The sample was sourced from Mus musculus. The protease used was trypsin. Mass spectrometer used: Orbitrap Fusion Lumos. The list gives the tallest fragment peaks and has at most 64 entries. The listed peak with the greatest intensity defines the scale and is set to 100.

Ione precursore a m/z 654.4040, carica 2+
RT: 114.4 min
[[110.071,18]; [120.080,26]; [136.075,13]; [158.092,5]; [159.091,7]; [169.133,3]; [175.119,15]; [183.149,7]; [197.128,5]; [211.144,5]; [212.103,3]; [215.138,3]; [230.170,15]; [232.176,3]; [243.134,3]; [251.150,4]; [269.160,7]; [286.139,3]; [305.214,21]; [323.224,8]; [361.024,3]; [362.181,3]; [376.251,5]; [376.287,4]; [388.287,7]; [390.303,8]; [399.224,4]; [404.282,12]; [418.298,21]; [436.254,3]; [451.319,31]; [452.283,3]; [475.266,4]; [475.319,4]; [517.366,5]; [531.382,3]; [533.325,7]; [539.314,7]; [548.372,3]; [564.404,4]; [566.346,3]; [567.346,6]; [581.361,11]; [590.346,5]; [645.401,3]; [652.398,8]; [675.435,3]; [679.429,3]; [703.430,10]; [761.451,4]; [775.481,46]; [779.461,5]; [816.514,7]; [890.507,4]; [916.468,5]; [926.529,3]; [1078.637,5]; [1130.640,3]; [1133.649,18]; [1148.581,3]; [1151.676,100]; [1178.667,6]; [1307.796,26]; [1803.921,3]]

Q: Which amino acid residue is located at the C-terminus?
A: R (arginine).

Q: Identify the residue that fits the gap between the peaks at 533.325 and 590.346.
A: Observed difference: 57.021. Matching residue: glycine (G). Residue mass: 57.021.

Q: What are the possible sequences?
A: [+304.2071]-IN[+0.9840]GILLGFR
Confidence: high

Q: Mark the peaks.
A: 175.119 y1, 775.481 y7, 890.507 y8, 418.298 b1, 533.325 b2, 590.346 b3, 703.430 b4, 816.514 b5, 158.092 y1-NH3, 362.181 y3-NH3, 475.266 y4-NH3, 390.303 a1, 675.435 a4, 645.401 prec-H2O++, 1307.796 prec, 286.139 int(N[+0.9840]GI), 399.224 int(N[+0.9840]GIL), 120.080 Imm-F, 305.214 whole tag

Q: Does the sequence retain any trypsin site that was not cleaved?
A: There are none.

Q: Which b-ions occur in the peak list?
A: b1, b2, b3, b4 and b5.

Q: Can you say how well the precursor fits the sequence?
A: Theoretical m/z 654.4040; mass error +0.1 ppm.

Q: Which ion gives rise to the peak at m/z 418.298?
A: The peak at m/z 418.298 is assigned to b1, which represents the first residue (I), charge 1+.